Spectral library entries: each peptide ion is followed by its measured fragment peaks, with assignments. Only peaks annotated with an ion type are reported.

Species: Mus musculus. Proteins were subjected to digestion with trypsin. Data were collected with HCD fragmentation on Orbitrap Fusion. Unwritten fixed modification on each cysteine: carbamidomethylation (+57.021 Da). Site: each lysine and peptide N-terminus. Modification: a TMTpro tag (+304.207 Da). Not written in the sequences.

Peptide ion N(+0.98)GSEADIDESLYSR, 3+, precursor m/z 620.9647
102.055	13	immonium E
136.076	9	immonium Y
158.093	6	y1-NH3
175.119	24	y1
187.072	6	int(AD)
201.124	15	int(SL)
229.119	10	int(DI)
245.078	8	int(DE)
245.125	7	y2-NH3
262.152	13	y2
305.216	9	tag ion
314.100	6	int(DES-H2O)
332.110	6	int(DES)
408.189	8	y3-NH3
420.243	11	b1
425.216	19	y3
477.265	14	b2
538.300	16	y4
546.288	21	b3-H2O
564.298	22	b3
625.333	39	y5
665.345	10	a4
693.340	58	b4
736.367	9	y6-H2O
754.376	43	y6
764.377	13	b5
851.392	7	y7-H2O
861.395	6	b6-H2O
869.403	85	y7
879.404	100	b6
982.487	17	y8
1097.515	12	y9
Confidence: 99%